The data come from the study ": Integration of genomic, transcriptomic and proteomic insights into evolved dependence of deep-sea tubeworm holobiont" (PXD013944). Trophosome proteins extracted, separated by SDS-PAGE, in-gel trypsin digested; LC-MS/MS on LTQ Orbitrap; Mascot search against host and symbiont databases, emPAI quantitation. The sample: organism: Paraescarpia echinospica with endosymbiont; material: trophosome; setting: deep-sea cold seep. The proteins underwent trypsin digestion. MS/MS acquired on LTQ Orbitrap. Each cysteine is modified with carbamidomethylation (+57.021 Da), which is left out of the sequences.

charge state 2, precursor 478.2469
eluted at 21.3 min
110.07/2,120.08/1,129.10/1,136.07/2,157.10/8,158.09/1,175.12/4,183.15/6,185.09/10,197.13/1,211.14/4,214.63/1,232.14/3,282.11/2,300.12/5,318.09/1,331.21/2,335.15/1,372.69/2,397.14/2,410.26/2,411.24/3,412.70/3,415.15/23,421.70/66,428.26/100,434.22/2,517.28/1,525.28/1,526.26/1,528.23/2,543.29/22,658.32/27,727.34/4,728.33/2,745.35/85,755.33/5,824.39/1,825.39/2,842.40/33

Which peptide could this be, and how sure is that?
1. IPSDDPVGR, 99%

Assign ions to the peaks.
y(4) 428.26
y(7) 745.35
y(8) 2+ 421.70
y(8) 842.40
y(6) 658.32
internal-PSDD 415.15
y(5) 543.29
internal-PS 185.09
internal-VG 157.10
a(2) 183.15
internal-PSD 300.12
y(7)-H2O 727.34
b(2) 211.14
y(1) 175.12
y(2) 232.14
y(4)-NH3 411.24
y(8)-H2O 2+ 412.70
internal-PSD-H2O 282.11
b(5) 528.23
y(3) 331.21
y(4) 2+ 214.63
internal-SDD 318.09
y(8)-H2O 824.39
y(5)-H2O 525.28
internal-VG-CO 129.10
y(5)-NH3 526.26
internal-PV 197.13
y(1)-NH3 158.09

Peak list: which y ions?
y1, y2, y3, y4, y5, y6, y7 and y8.

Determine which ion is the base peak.
That peak, m/z 428.26, is y(4): the last 4 residues (PVGR), charge 1+.

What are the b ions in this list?
b2 and b5.

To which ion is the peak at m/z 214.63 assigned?
That's y(4) 2+ at m/z 214.63, in other words the last 4 residues (PVGR), charge 2+.